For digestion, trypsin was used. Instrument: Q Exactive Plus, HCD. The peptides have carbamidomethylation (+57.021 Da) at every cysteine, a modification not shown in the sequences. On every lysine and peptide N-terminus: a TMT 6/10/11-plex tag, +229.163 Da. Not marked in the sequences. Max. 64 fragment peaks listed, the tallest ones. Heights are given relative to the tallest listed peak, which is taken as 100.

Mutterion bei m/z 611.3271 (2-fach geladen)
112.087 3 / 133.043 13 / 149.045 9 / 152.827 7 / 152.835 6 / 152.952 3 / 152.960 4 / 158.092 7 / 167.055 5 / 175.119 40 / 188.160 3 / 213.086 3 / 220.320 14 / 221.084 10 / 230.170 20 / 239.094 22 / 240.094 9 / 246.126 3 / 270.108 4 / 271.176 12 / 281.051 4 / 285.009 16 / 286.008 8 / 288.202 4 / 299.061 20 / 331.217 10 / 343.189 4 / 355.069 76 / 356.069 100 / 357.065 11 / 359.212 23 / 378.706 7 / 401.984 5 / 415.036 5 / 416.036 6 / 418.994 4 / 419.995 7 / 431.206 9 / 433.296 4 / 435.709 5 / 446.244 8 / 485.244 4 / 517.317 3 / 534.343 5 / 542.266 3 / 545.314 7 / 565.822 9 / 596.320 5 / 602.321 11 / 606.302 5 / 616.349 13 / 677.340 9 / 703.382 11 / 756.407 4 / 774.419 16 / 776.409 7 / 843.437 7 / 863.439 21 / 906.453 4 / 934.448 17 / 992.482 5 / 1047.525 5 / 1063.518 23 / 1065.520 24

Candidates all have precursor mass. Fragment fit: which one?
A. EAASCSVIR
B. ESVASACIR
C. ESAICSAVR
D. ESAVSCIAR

Candidate B. Matched b and y ions by option: 6 for A, 14 for B, 6 for C and 9 for D.

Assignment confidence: 99%
What each peak is: R-NH3 immonium (112.087) | C(cam) immonium (133.043) | y1-NH3 (158.092) | y1 (175.119) | cleaved tag (230.170) | y2-NH3 (271.176) | y2 (288.202) | a1 (331.217) | b1 (359.212) | y3-NH3 (431.206) | b2 (446.244) | a3 (517.317) | b3 (545.314) | parent-H2O++ (602.321) | y5 (606.302) | b4 (616.349) | y6 (677.340) | b5 (703.382) | b6-H2O (756.407) | b6 (774.419) | y7 (776.409) | y8 (863.439) | a7 (906.453) | b7 (934.448) | b8 (1047.525)